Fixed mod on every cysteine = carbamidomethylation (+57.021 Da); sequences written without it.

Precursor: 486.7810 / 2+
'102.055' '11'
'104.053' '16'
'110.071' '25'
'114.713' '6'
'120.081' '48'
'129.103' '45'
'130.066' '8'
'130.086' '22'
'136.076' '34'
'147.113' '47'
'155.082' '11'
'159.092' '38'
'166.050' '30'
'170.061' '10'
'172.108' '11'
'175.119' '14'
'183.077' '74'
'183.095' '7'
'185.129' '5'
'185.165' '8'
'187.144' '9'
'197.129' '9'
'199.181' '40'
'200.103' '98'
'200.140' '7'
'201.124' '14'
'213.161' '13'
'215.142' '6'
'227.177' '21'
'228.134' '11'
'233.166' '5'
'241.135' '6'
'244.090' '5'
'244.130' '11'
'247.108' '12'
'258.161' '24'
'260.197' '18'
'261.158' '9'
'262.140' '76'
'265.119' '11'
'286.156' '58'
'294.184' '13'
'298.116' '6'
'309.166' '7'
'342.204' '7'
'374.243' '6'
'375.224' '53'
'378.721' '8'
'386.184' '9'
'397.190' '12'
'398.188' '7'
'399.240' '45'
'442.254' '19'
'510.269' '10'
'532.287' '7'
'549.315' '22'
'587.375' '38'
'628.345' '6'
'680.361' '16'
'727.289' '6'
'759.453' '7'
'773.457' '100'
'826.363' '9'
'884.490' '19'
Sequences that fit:
* AQWVLIDK (high, 99%)
Modifications: none
Calculated monoisotopic mass: 971.5440 Da
Error: +3.5 ppm
Residues the ladder does not order: A1-Q2, V4-L5
What each peak is: 129.103 -> y1-H2O, 130.086 -> y1-NH3, 147.113 -> y1, 159.092 -> Imm-W, 172.108 -> a2, 183.077 -> b2-NH3, 185.165 -> internal-VL-CO, 199.181 -> internal-LI-CO, 200.103 -> b2, 213.161 -> internal-VL, 227.177 -> internal-LI, 244.130 -> y2-H2O, 258.161 -> internal-WV-CO, 262.140 -> y2, 286.156 -> internal-WV, 342.204 -> internal-LID, 375.224 -> y3, 378.721 -> y6-NH3^2+, 386.184 -> b3, 399.240 -> internal-WVL, 442.254 -> y7-H2O^2+, 587.375 -> y5, 773.457 -> y6, 884.490 -> y7-NH3

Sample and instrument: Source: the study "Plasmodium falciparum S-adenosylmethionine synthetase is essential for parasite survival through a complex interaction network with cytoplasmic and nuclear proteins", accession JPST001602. Sample conditions: organism: Plasmodium falciparum; strain: NF54; extract: streptavidin pull-down of biotinylated proteins; method: nanoLC-MS/MS Orbitrap Exploris 480 DDA positive mode. Digestion protease: trypsin. Spectra were acquired by HCD fragmentation.